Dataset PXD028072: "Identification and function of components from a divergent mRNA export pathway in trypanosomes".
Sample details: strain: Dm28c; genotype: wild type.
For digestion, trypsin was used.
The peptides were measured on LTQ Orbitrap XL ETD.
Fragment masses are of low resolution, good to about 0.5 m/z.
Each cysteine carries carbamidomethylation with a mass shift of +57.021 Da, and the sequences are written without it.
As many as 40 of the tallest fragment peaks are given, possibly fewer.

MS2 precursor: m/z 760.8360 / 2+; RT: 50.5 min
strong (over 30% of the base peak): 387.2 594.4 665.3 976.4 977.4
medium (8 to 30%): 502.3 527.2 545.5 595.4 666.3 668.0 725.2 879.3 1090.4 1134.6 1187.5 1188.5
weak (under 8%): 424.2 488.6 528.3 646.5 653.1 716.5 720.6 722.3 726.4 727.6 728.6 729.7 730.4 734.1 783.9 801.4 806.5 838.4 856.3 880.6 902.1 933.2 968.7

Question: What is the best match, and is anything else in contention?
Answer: EGFPNPDVYDPDR - 99%

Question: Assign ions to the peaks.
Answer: y3 (387.2); y4 (502.3); b5-18 (527.2); y10^2 (594.4); y5 (665.3); y5 M+1 (666.3); y11^2 (668.0); b8-18 (838.4); b8 (856.3); y7 (879.3); y8 (976.4); y8 M+1 (977.4); y9 (1090.4); b10 (1134.6); y10 (1187.5); y10 M+1 (1188.5)

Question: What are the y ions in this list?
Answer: y3, y4, y5, y7, y8, y9, y10 and y11.

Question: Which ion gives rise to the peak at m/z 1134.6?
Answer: The annotation at m/z 1134.6 is b10, which stands for the first 10 residues (EGFPNPDVYD), charge 1+.

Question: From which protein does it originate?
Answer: sterol 22-desaturase (TCDM_02065, V5BSB7), residues 409 to 421.

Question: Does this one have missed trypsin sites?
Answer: Zero missed sites.